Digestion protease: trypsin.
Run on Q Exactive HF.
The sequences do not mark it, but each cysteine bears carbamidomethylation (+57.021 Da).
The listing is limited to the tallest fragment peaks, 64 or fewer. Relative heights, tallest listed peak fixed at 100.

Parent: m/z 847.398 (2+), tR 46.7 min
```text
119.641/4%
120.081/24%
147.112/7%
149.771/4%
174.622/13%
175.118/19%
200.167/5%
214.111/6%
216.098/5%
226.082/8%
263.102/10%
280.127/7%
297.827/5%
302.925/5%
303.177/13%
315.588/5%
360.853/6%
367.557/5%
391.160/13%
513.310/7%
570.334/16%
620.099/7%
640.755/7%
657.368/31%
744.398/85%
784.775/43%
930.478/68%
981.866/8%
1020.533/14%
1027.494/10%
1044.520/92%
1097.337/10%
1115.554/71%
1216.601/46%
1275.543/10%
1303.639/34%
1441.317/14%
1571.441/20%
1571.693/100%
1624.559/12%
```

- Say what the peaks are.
  175.118 y1; 303.177 y2; 513.310 y4; 570.334 y5; 657.368 y6; 744.398 y7; 930.478 y8; 1044.520 y9; 1115.554 y10; 1216.601 y11; 1303.639 y12; 263.102 b2; 391.160 b3; 1027.494 y9-17; 216.098 int(QS); 120.081 immonium F

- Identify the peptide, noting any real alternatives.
  * FDQSTANWSSGPIQR: confident, 99%